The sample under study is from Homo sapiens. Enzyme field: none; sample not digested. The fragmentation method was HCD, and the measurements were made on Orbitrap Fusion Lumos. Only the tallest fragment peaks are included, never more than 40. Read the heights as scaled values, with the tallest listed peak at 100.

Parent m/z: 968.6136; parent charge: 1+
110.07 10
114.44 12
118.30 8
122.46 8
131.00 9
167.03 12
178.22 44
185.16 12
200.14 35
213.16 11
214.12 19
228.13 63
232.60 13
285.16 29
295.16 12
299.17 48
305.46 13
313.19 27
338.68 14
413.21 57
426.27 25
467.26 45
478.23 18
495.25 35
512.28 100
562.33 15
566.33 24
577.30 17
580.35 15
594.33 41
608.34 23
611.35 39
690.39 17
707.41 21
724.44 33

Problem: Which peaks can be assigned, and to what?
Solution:
512.28 b5
228.13 b2
413.21 b4
299.17 b3
594.33 b6-NH3
611.35 b6
200.14 a2
495.25 b5-NH3
724.44 b7
285.16 ANV internal
313.19 NVV internal
426.27 NVVL internal
707.41 b7-NH3
214.12 NV internal
185.16 VL-CO internal
213.16 VL internal

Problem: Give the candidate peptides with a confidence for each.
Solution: NLANVVLLL, 99%